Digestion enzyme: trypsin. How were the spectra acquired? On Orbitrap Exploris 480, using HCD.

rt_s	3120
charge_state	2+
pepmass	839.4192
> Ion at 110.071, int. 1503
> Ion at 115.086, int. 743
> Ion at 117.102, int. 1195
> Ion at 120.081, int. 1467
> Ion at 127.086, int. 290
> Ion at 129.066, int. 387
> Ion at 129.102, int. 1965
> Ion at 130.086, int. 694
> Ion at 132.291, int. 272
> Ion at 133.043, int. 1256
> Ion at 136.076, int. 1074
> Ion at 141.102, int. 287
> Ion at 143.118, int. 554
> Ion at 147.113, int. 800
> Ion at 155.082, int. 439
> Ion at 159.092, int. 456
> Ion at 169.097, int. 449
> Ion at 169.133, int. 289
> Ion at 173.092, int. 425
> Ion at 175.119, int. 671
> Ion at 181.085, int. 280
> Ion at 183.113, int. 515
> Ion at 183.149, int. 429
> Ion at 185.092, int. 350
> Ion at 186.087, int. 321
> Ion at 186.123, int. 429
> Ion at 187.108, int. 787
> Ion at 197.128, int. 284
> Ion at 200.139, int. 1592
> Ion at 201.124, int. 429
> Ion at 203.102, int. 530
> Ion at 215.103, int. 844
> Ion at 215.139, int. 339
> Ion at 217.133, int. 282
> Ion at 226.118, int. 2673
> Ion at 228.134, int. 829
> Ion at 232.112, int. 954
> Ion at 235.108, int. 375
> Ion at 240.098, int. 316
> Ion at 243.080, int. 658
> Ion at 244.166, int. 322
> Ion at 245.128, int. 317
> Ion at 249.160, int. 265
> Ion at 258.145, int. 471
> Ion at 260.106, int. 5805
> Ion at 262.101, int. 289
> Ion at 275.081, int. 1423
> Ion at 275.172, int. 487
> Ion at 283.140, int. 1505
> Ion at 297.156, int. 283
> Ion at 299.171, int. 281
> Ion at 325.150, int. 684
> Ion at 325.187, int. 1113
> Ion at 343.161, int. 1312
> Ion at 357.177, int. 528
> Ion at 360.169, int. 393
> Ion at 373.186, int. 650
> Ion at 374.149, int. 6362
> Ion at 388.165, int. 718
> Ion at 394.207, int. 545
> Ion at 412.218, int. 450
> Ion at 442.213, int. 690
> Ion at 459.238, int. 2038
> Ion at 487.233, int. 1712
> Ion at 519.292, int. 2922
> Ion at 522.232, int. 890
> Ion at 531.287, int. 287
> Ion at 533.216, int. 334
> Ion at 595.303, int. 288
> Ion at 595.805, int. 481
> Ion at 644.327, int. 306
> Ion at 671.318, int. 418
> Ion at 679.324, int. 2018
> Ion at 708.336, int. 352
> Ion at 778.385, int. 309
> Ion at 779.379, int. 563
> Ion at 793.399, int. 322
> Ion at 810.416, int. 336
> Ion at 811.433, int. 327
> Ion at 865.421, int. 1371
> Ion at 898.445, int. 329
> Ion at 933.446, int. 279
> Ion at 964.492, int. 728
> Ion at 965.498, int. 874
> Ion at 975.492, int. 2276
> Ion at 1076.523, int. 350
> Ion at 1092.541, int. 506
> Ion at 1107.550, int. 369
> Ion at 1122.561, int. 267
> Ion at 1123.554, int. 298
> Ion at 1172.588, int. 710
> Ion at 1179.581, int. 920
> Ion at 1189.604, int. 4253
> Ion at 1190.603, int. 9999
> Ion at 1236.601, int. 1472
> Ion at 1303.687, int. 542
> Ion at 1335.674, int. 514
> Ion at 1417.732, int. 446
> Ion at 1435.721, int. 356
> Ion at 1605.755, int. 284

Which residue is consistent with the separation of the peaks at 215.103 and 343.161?
Between the peaks lies a gap of 128.058, matching glutamine (Q), for which the residue mass is 128.059.

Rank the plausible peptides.
#1 DVQVGGFPVASVSGC[Carbamidomethyl]AK - 0.98

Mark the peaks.
y10+ 975.492; y1-H2O+ 129.102; y2-H2O+ 200.139; y13+ 1236.601; Imm-F 120.081; b3+ 343.161; Imm-C(cam) 133.043; y12+ 1179.581; y5+ 522.232; b2+ 215.103; y1+ 147.113; a2+ 187.108; y1-NH3+ 130.086; b3-H2O+ 325.150; y8+ 779.379; y14+ 1335.674; y2-NH3+ 201.124; y3-H2O+ 360.169; y7+ 708.336; y11+ 1122.561

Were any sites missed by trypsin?
Missed cleavages: none.

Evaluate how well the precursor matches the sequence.
The computed m/z is 839.4169; the error is therefore +2.8 ppm.

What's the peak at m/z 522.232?
The signal at m/z 522.232 is annotated y5+: the last 5 residues (SGCAK), charge 1+.

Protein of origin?
BnaC03g27860D protein (BnaC03g27860D, A0A078H997, Brassica napus), residues 253 to 269.